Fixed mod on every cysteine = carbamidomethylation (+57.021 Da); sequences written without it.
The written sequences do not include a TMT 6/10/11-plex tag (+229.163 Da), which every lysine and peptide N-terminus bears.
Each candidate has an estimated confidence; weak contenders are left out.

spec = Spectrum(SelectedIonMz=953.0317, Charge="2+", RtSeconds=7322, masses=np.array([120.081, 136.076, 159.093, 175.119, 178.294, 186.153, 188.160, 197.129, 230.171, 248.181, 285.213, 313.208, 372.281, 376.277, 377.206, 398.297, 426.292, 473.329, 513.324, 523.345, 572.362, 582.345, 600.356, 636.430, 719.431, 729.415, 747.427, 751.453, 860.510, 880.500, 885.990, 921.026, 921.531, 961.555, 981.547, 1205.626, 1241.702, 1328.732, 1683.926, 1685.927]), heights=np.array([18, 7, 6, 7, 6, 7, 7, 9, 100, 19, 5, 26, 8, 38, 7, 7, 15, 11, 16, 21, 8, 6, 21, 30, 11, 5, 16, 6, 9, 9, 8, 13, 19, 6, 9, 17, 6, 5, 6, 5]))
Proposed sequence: M(+15.99)LSSFLTEDLFK (0.99)
Calculated mass: 1904.0371 Da; Precursor error: +6.2 ppm; Share of listed intensity explained: 69%; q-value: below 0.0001; Source protein: Aminopeptidase N (Anpep, P97449); Residues: 485-496; Residues whose order the peaks leave open: L2-S3, F5-L6
Assigned peaks:
F immonium	120.08
cleaved tag	230.17
y1	376.28
b1	377.21
b2-CH4SO	426.29
b3-CH4SO	513.32
y2	523.35
b4-CH4SO	600.36
y3	636.43
b5-CH4SO	747.43
y4	751.45
b6-CH4SO	860.51
y5	880.50
prec-CH4SO++	921.03
prec-CH4SO++ iso1	921.53
b7-CH4SO	961.56
y6	981.55
b9-CH4SO	1205.63
y8	1241.70
y9	1328.73

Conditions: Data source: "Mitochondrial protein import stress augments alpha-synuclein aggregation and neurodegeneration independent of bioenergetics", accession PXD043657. The analysed material came from Mus musculus. Conditions of this sample: material: spinal cord, Triton X-100 insoluble fraction; extract: 0.5% Triton X-100 insoluble fraction. Proteolytic enzyme: trypsin. Mass spectrometer: Orbitrap Fusion Lumos.